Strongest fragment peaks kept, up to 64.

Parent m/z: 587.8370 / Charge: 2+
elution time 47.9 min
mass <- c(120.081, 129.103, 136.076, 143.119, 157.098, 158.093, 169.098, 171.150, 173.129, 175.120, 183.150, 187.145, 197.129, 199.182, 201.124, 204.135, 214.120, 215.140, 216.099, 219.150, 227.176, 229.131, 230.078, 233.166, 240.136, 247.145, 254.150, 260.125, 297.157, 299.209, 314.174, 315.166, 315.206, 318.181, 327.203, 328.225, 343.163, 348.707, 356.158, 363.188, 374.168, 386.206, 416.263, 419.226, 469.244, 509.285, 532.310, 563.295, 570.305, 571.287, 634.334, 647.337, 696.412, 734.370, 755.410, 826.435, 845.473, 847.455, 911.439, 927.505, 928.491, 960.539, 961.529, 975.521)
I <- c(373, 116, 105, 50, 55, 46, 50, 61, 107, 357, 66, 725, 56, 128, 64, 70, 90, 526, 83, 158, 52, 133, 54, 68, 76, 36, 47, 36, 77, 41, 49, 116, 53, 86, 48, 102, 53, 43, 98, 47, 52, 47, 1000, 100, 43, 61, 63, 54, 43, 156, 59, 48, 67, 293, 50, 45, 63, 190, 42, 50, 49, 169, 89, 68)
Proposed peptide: TLLISDLTNGK
Confidence: 0.99
Molecular formula: C51H91N13O18 | Precursor error: -0.9 ppm | Intensity explained: 36% | Bond coverage: 8 of 10 | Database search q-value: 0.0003 | Order taken from the database: T1-L2, G10-K11
Identified fragments:
y1-H2O: 129.103
a2: 187.145
b2-H2O: 197.129
y2: 204.135
b2: 215.140
y6-H2O²⁺: 315.166
y3: 318.181
b3: 328.225
internal-LTNG: 386.206
y4: 419.226
y5: 532.310
y6: 647.337
y7: 734.370
y8: 847.455
y9: 960.539

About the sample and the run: Cleaved with trypsin. Dissociation method: HCD.